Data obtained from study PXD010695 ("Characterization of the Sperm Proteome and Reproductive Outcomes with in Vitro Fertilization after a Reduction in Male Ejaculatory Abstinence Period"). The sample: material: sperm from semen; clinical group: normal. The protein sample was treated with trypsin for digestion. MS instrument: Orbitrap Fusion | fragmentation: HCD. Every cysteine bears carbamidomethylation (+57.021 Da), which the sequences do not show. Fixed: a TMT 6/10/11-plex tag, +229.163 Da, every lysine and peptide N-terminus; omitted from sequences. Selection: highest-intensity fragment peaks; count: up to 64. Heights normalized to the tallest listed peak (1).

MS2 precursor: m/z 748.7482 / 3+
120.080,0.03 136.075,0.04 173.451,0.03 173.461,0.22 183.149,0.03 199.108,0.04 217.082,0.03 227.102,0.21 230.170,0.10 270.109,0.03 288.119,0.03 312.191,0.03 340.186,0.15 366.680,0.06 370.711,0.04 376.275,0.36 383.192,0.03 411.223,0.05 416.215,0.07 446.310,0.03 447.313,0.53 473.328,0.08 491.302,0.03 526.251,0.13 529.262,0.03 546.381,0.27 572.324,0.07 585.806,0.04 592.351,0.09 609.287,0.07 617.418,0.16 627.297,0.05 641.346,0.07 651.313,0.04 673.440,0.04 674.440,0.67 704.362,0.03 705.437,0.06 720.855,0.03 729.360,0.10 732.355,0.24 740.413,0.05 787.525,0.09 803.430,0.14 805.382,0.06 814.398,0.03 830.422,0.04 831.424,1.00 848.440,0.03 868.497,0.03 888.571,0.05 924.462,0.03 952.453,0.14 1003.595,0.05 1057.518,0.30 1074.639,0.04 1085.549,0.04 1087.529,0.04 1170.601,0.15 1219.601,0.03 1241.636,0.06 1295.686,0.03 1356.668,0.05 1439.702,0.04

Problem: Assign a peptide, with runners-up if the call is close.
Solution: DLNCVPEIADTLGAVAK - 0.99

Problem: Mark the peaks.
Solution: 831.424 is b5 | 674.440 is y5 | 447.313 is y2 | 376.275 is y1 | 1057.518 is b7 | 546.381 is y3 | 732.355 is b4 | 227.102 is int(PE) | 617.418 is y4 | 1170.601 is b8 | 340.186 is int(PEI) | 803.430 is a5 | 526.251 is int(PEIAD) | 230.170 is intact tag | 787.525 is y6 | 572.324 is b3 | 1241.636 is b9 | 1003.595 is y8 | 411.223 is int(PEIA) | 627.297 is int(PEIADT) | 888.571 is y7 | 1356.668 is b10 | 1074.639 is y9 | 1439.702 is b11-H2O | 199.108 is int(PE-CO) | 270.109 is int(ADT-H2O) | 704.362 is a4 | 217.082 is int(DT) | 814.398 is b5-NH3 | 288.119 is int(ADT)
Apparently also in the isolation window: FCNPGFPIGCYITDK (3+), giving 491.302 is y2 | 592.351 is y3 | 651.313 is b3 | 705.437 is y4 | 805.382 is b5 | 868.497 is y5 | 952.453 is b6 | 1085.549 is y7 | 1295.686 is y9